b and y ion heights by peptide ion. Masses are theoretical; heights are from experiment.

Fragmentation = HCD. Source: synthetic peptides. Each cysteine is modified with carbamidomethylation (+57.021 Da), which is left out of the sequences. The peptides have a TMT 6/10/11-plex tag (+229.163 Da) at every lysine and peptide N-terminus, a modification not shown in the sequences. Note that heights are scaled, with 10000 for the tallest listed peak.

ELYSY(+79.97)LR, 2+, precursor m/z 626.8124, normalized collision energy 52
175.12,8101 [y1]; 288.20,1000 [y2]; 359.21,10000 [b1]; 472.30,6602 [b2]; 531.23,300 [y3];
618.26,500 [y4]; 635.36,2600 [b3]; 722.39,1000 [b4]; 781.33,300 [y5]; 894.41,200 [y6]

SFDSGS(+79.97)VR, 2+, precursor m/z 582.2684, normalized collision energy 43
175.12,10000 [y1]; 274.19,3101 [y2]; 317.20,3000 [b1]; 464.27,1700 [b2]; 579.30,10000 [b3];
666.33,2500 [b4]; 723.35,1899 [b5]

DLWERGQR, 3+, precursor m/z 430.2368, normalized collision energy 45
175.12,2900 [y1]; 258.65,500 [y4²⁺]; 303.18,400 [y2]; 323.17,200 [y5²⁺]; 345.20,10000 [b1];
360.20,2100 [y3]; 416.21,300 [y6²⁺]; 458.28,2500 [b2]; 472.76,600 [y7²⁺]; 644.36,500 [b3];
773.40,200 [b4]

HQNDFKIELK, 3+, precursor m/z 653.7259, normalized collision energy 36
362.68,200 [b4²⁺]; 367.23,2900 [b1]; 376.28,2400 [y1]; 489.36,2200 [y2]; 495.29,1200 [b2];
544.88,600 [y5²⁺]; 609.33,700 [b3]; 614.85,1801 [b6²⁺]; 618.40,10000 [y3]; 671.39,900 [b7²⁺];
675.92,700 [y7²⁺]; 724.36,4900 [b4]; 731.49,1801 [y4]; 732.94,1500 [y8²⁺]; 735.91,2200 [b8²⁺];
792.45,900 [b9²⁺]; 796.97,3000 [y9²⁺]; 871.43,500 [b5]; 1088.74,300 [y5]; 1235.81,300 [y6];
1350.84,100 [y7]; 1464.88,200 [y8]; 1592.94,100 [y9]

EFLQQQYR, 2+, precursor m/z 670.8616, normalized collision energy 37
175.12,7598 [y1]; 338.18,1700 [y2]; 359.21,7998 [b1]; 466.24,1200 [y3]; 506.28,9302 [b2];
594.30,1500 [y4]; 619.37,10000 [b3]; 722.36,2000 [y5]; 747.42,7900 [b4]; 835.44,2300 [y6];
875.48,3701 [b5]; 982.51,5098 [y7]; 1003.54,2100 [b6]

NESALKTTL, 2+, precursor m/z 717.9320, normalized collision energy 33
344.21,3000 [b1]; 473.26,5098 [b2]; 551.34,7100 [b6²⁺]; 560.29,1600 [b3]; 601.86,7700 [b7²⁺];
631.32,2300 [b4]; 652.38,10000 [b8²⁺]; 691.46,2600 [y4]; 744.41,2200 [b5]; 804.54,1700 [y5];
875.58,1200 [y6]; 962.61,3899 [y7]; 1091.65,1600 [y8]

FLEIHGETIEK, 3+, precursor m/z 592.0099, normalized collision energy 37
376.28,2800 [y1]; 377.24,900 [b1]; 435.26,2200 [b5²⁺]; 463.77,2000 [b6²⁺]; 490.32,1300 [b2];
505.32,3899 [y2]; 521.79,900 [y7²⁺]; 528.29,1600 [b7²⁺]; 578.81,600 [b8²⁺]; 618.40,2300 [y3];
619.37,10000 [b3]; 699.88,100 [b10²⁺]; 719.45,3000 [y4]; 732.45,6602 [b4]; 848.49,1100 [y5];
869.51,400 [b5]; 905.51,3999 [y6]; 926.53,100 [b6]; 1042.57,300 [y7]

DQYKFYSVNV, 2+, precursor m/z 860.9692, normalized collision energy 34
118.09,100 [y1]; 232.13,1300 [y2]; 331.20,200 [y3]; 345.20,4099 [b1]; 473.26,1801 [b2];
570.83,4500 [b5²⁺]; 636.32,1400 [b3]; 652.36,6899 [b6²⁺]; 695.87,10000 [b7²⁺]; 745.41,3401 [b8²⁺];
802.43,4199 [b9²⁺]; 993.58,700 [b4]; 1085.62,300 [y7]; 1140.65,400 [b5]; 1248.68,300 [y8];
1303.71,400 [b6]; 1376.74,400 [y9]; 1390.74,300 [b7]

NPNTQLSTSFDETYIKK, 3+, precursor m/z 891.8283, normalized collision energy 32
344.21,10000 [b1]; 367.27,1100 [y2²⁺]; 376.28,3201 [y1]; 423.81,1500 [y3²⁺]; 441.27,500 [b2];
505.34,1200 [y4²⁺]; 555.31,900 [b3]; 555.87,2500 [y5²⁺]; 620.39,6602 [y6²⁺]; 656.36,1300 [b4];
677.90,800 [y7²⁺]; 733.53,2400 [y2]; 751.44,500 [y8²⁺]; 784.42,2000 [b5]; 794.95,900 [y9²⁺];
845.48,900 [y10²⁺]; 846.62,1200 [y3]; 888.99,1899 [y11²⁺]; 897.50,2100 [b6]; 945.53,1100 [y12²⁺];
984.53,900 [b7]; 1009.68,900 [y4]; 1060.09,600 [y14²⁺]; 1149.60,1000 [b16²⁺]; 1165.64,3899 [y16²⁺];
1434.71,500 [b11]

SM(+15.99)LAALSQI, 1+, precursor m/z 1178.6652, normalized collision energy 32
260.16,161 [y2]; 317.20,2097 [b1]; 347.19,484 [y3]; 464.24,3064 [b2]; 577.32,4194 [b3];
648.36,7905 [b4]; 719.40,10000 [b5]; 832.48,6450 [b6]; 919.51,3064 [b7]; 1047.57,1451 [b8]

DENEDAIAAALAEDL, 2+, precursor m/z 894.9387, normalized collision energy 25
132.10,1176 [y1]; 247.13,3528 [y2]; 376.17,2353 [y3]; 447.21,3528 [y4]; 560.29,3528 [y5];
588.28,588 [b3]; 631.33,1764 [y6]; 702.37,1176 [y7]; 773.40,1176 [y8]; 832.35,2353 [b5];
903.39,9411 [b6]; 1016.47,10000 [b7]; 1087.51,7645 [b8]; 1158.55,8234 [b9]; 1229.58,10000 [b10];
1342.67,4117 [b11]; 1413.71,1176 [b12]

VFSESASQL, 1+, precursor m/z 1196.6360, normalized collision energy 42
329.24,10000 [b1]; 476.31,4199 [b2]; 563.34,2900 [b3]; 692.38,3000 [b4]; 779.41,1600 [b5];
850.45,400 [b6]; 937.48,100 [b7]